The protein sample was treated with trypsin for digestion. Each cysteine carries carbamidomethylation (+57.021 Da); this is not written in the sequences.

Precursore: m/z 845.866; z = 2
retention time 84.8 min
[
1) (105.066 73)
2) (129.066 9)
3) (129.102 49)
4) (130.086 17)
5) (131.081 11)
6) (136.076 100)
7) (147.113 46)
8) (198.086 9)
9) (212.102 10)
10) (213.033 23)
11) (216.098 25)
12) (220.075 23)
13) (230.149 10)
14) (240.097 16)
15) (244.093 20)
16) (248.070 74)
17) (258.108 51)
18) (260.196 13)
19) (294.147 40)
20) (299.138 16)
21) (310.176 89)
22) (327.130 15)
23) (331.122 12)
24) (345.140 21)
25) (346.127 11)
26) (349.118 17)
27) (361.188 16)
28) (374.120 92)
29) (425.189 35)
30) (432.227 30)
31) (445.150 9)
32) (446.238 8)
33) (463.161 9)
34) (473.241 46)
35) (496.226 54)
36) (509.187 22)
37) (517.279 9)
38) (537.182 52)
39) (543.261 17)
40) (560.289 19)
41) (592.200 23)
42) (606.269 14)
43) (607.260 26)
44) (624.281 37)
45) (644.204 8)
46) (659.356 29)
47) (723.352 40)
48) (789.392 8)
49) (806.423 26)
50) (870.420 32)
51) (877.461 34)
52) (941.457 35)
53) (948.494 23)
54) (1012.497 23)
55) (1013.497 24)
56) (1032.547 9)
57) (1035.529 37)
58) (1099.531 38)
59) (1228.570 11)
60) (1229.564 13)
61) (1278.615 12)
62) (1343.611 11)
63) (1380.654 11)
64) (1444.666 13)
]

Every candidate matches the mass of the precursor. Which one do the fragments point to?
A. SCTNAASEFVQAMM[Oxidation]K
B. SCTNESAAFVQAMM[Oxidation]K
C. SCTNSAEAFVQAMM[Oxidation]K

Selected: B, SCTNESAAFVQAMM[Oxidation]K. The counts of b and y ions that match are 11 for A, 15 for B and 12 for C.

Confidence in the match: highly likely, 95%
Fragment matches:
m/z 129.102: y1-H2O
m/z 130.086: y1-NH3
m/z 147.113: y1
m/z 220.075: a2
m/z 230.149: y2-CH4SO
m/z 248.070: b2
m/z 294.147: y2
m/z 327.130: int. TNE-H2O
m/z 331.122: int. NES
m/z 345.140: int. TNE
m/z 349.118: b3
m/z 361.188: y3-CH4SO
m/z 425.189: y3
m/z 432.227: y4-CH4SO
m/z 445.150: b4-H2O
m/z 446.238: int. AFVQ
m/z 463.161: b4
m/z 496.226: y4
m/z 560.289: y5-CH4SO
m/z 592.200: b5
m/z 606.269: y11-NH3^2+
m/z 607.260: y5-NH3
m/z 624.281: y5
m/z 659.356: y6-CH4SO
m/z 723.352: y6
m/z 806.423: y7-CH4SO
m/z 870.420: y7
m/z 877.461: y8-CH4SO
m/z 941.457: y8
m/z 948.494: y9-CH4SO
m/z 1012.497: y9
m/z 1013.497: y9 M+1
m/z 1035.529: y10-CH4SO
m/z 1099.531: y10
m/z 1228.570: y11
m/z 1229.564: y11 M+1
m/z 1278.615: y12-CH4SO